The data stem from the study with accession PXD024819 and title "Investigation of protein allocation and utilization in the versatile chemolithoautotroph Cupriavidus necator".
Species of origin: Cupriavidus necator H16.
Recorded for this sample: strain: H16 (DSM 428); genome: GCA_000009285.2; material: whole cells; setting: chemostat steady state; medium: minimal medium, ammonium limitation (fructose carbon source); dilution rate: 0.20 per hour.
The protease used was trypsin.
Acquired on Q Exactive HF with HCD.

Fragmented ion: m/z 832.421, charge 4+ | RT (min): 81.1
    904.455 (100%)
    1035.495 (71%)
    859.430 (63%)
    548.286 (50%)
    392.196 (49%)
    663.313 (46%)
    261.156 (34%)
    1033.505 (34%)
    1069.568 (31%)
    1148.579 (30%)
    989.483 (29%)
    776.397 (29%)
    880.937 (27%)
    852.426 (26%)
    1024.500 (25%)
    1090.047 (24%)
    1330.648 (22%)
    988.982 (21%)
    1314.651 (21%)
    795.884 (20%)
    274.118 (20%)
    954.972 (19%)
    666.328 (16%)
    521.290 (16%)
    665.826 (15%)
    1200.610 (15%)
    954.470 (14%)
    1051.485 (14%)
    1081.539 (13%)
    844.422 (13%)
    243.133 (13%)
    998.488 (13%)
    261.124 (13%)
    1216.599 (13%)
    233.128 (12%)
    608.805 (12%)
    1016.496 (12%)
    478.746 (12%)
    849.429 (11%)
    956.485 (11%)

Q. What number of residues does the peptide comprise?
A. Peptide length = 30 residues.

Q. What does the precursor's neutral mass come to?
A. Subtract 1.00728 from the m/z and multiply the result by 4: 3325.655 Da.

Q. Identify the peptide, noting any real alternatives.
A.
  IETRFPDPLM[+15.9949]NPYLGFSALLMAGLDGVMNK: 99%

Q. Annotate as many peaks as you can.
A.
ion	m/z
int PY-CO	233.128
b2	243.133
int PY	261.124
y2	261.156
y3	392.196
b8^2	478.746
y5	548.286
b10^2	608.805
y6	663.313
b11^2	665.826
b11^2+i	666.328
y7	776.397
b13^2	795.884
b14^2	852.426
b7	859.430
b15^2	880.937
y9	904.455
b16^2	954.470
b16^2+i	954.972
b8	956.485
b17-H2O^2	988.982
b17-NH3^2	989.483
b18-H2O^2	1024.500
b18^2	1033.505
y10	1035.495
b9	1069.568
b19-NH3^2	1081.539
b19^2	1090.047
y11	1148.579
b10	1216.599
b11	1330.648

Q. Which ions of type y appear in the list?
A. y2, y3, y5, y6, y7, y9, y10 and y11.

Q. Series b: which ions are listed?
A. b2, b7, b8, b9, b10, b11, b13, b14, b15, b16, b18 and b19.

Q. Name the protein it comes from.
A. Glutamine synthetase (glnA1, Q0K990), residues 359 to 388.

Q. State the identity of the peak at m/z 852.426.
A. The peak at m/z 852.426 is b14^2: the first 14 residues (IETRFPDPLMNPYL), charge 2+.